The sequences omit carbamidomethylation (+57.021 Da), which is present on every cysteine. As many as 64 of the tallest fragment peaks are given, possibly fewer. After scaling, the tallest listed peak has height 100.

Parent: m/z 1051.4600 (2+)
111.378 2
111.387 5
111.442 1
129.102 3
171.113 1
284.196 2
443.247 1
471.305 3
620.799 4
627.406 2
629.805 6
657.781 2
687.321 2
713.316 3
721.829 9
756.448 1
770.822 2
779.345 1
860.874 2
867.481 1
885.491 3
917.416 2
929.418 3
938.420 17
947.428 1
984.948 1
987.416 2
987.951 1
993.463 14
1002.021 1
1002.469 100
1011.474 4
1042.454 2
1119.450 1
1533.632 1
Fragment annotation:
471.305,y4
627.406,y5 +R
756.448,y6 +E
885.491,y7 +E
629.805,y10²⁺ +EED
687.321,y11²⁺ +D
770.822,y12²⁺ +S[Phospho]
171.113,b2 +GL
284.196,b3 +L
129.102,y1-H2O
867.481,y7-H2O
620.799,y10-H2O²⁺
721.829,y12-H3PO4²⁺
779.345,y13-H3PO4²⁺
860.874,y14-H3PO4²⁺
917.416,y15-H3PO4²⁺
1119.450,b10-H3PO4
1533.632,b13-H3PO4
929.418,b16-H3PO4²⁺
1002.469,precursor-H3PO4²⁺
1042.454,precursor-H2O²⁺
Proposed sequence: GLLYDS[Phospho]DEEDEERPARK 99%
Modified residues: phosphorylation on S6 | Mass error: +2.5 ppm | Bond coverage: 9 of 16 | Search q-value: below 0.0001 | Precursor neutral mass: 2100.905 Da | Order taken from the database: G1-L2, Y4-D5, E8-D10, P14-K17

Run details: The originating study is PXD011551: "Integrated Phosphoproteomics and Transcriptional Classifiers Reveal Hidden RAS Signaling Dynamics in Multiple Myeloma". Sample species: Homo sapiens. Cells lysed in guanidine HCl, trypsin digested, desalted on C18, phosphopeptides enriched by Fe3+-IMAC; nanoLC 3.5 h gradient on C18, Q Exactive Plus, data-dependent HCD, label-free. Sample conditions: health: multiple myeloma; strain: MM.1S; extract: phosphopeptide enrichment (Fe3+-IMAC). Protease used: trypsin. Run on Q Exactive Plus, fragmented with HCD.